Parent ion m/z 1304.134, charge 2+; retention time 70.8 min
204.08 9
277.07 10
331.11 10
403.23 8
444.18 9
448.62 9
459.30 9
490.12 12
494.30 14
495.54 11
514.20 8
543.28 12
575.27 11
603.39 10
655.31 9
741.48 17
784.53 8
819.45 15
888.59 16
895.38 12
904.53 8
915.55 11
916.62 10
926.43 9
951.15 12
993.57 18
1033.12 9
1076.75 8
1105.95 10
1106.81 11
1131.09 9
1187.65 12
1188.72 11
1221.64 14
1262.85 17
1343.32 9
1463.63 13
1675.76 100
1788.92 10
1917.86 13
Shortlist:
1. FEVNISELPDEIDISSYIEQTR(+10) (99%)
Matched intensity: 55%; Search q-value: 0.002; Protein: Spliceosome RNA helicase DDX39B (DDX39B, Q13838); Location: 407-428; Neutral mass: 2606.253 Da
Marked peaks:
| m/z | ion |
|---|---|
| 277.07 | b2 |
| 490.12 | b4 |
| 543.28 | y4 |
| 575.27 | a5 |
| 603.39 | b5 |
| 819.45 | b7 or y6 |
| 888.59 | y7-H2O |
| 895.38 | y15²⁺ |
| 904.53 | a8 |
| 915.55 | b8-NH3 |
| 993.57 | y8 |
| 1106.81 | y9 |
| 1221.64 | y10 |
| 1463.63 | y12 |
| 1675.76 | y14 |
| 1788.92 | y15 or b16 |
| 1917.86 | y16 |

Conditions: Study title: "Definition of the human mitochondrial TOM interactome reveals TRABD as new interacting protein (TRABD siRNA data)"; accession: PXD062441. Species of origin: Homo sapiens. The study maps the human mitochondrial TOM complex interactome and identifies TRABD as a new interactor. In this dataset, HEK293 cells were treated with TRABD siRNA or non-targeting siRNA, SILAC labelled, and lysates were mixed to measure the effect of TRABD knockdown on the cellular proteome, in four biological replicates with a label switch. Sample conditions: strain: HEK293 Flp-In T-REx; material: whole cell lysate; medium: SILAC DMEM high glucose with 10% dialyzed FBS; time: 72 h after siRNA transfection; silac mix: TRABD siRNA versus non-targeting siRNA. The protease used was trypsin. Spectra were acquired by HCD fragmentation; the instrument was Orbitrap Ascend. The fragment scans are low resolution (about ±0.5 m/z).